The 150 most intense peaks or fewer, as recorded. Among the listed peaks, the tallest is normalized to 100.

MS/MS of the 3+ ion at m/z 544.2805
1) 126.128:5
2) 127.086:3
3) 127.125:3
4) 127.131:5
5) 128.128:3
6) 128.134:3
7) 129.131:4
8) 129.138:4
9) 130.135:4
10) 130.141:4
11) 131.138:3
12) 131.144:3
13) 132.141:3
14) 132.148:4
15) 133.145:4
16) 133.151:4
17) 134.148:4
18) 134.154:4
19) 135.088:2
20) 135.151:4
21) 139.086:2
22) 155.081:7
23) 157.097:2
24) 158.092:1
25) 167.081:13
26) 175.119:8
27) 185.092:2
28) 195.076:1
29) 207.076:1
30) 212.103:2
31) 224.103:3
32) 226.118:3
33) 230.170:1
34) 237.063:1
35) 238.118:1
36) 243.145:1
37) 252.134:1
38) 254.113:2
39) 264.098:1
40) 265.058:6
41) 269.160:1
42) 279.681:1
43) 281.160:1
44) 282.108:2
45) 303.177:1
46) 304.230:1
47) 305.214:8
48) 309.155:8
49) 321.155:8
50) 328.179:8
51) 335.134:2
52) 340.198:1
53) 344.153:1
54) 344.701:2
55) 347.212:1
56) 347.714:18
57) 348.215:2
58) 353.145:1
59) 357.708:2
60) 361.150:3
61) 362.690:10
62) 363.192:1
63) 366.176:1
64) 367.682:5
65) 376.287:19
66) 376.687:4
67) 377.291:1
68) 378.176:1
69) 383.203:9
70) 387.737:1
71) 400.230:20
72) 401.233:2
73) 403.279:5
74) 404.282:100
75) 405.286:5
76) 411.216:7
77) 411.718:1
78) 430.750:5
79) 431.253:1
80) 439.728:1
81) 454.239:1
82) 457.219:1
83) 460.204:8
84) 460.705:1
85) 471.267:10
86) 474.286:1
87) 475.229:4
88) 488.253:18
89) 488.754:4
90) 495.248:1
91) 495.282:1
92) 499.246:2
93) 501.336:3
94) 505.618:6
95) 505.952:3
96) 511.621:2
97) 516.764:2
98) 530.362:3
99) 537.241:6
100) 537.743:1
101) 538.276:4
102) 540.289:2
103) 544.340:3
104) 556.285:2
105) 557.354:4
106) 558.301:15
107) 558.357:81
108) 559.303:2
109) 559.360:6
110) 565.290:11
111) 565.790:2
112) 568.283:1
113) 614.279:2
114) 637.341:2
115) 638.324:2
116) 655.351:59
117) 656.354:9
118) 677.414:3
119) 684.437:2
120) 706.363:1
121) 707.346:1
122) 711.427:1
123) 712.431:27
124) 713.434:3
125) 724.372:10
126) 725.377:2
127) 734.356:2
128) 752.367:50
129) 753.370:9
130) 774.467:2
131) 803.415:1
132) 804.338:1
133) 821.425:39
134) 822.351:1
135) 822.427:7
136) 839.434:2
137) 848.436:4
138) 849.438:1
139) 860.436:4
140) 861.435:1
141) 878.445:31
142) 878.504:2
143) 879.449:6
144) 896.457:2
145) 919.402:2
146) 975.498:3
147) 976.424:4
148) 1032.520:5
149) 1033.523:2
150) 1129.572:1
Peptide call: [TMTpro]-VPGPGPS[Phospho]PSAPQR
Confidence: 0.99
Alternative assignments: nothing close
Mods: a TMTpro tag on the N-terminus and phosphorylation on S7 | Calculated monoisotopic mass: 1629.8201 Da | Intensity explained: 79% | Backbone bonds with an ion: 12 of 12 | Taxon: Homo sapiens | Observed mass: 1629.820 Da
What each peak is:
| m/z | ion |
|---|---|
| 175.119 | y1 |
| 303.177 | y2 |
| 400.230 | y3 |
| 471.267 | y4 |
| 558.301 | y5 |
| 655.351 | y6 |
| 328.179 | y6++ |
| 822.351 | y7 |
| 919.402 | y8 |
| 460.204 | y8++ |
| 976.424 | y9 |
| 537.241 | y10++ |
| 614.279 | y12++ |
| 404.282 | b1 |
| 501.336 | b2 |
| 558.357 | b3 |
| 712.431 | b5 |
| 158.092 | y1-NH3 |
| 383.203 | y3-NH3 |
| 454.239 | y4-NH3 |
| 540.289 | y5-H2O |
| 637.341 | y6-H2O |
| 638.324 | y6-NH3 |
| 724.372 | y7-H3PO4 |
| 804.338 | y7-H2O |
| 362.690 | y7-H3PO4++ |
| 821.425 | y8-H3PO4 |
| 411.216 | y8-H3PO4++ |
| 878.445 | y9-H3PO4 |
| 439.728 | y9-H3PO4++ |
| 975.498 | y10-H3PO4 |
| 488.253 | y10-H3PO4++ |
| 1032.520 | y11-H3PO4 |
| 516.764 | y11-H3PO4++ |
| 1129.572 | y12-H3PO4 |
| 565.290 | y12-H3PO4++ |
| 878.504 | b7-H3PO4 |
| 376.287 | a1 |
| 530.362 | a3 |
| 684.437 | a5 |
| 511.621 | precursor-H3PO4+++ |
| 538.276 | precursor-H2O+++ |
| 127.086 | internal PG-CO |
| 155.081 | internal PG |
| 157.097 | internal PS-CO |
| 167.081 | internal PS-H2O |
| 185.092 | internal PS |
| 212.103 | internal GPG |
| 226.118 | internal PQ |
| 237.063 | internal PS[Phospho]-CO |
| 252.134 | internal PGP |
| 265.058 | internal PS[Phospho] |
| 309.155 | internal PGPG |
| 305.214 | cleaved tag |
| 126.128 | reporter ion |
| 127.125 | reporter ion |
| 127.131 | reporter ion |
| 128.128 | reporter ion |
| 128.134 | reporter ion |
| 129.131 | reporter ion |
| 129.138 | reporter ion |
| 130.135 | reporter ion |
| 130.141 | reporter ion |
| 131.138 | reporter ion |
| 131.144 | reporter ion |
| 132.141 | reporter ion |
| 132.148 | reporter ion |
| 133.145 | reporter ion |
| 133.151 | reporter ion |
| 134.148 | reporter ion |
| 134.154 | reporter ion |
| 135.151 | reporter ion |
| 363.192 | y7-H3PO4++ 13C |
| 377.291 | a1 13C |
| 401.233 | y3 13C |
| 405.286 | b1 13C |
| 411.718 | y8-H3PO4++ 13C |
| 460.705 | y8++ 13C |
| 488.754 | y10-H3PO4++ 13C |
| 537.743 | y10++ 13C |
| 559.303 | y5 13C |
| 559.360 | b3 13C |
| 565.790 | y12-H3PO4++ 13C |
| 656.354 | y6 13C |
| 713.434 | b5 13C |
| 725.377 | y7-H3PO4 13C |
| 822.427 | y8-H3PO4 13C |
| 879.449 | y9-H3PO4 13C |
| 1033.523 | y11-H3PO4 13C |

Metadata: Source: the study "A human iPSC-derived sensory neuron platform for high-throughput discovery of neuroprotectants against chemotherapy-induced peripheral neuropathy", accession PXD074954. Source organism: Homo sapiens. The protein sample was treated with trypsin for digestion. These are HCD spectra acquired on Orbitrap Ascend.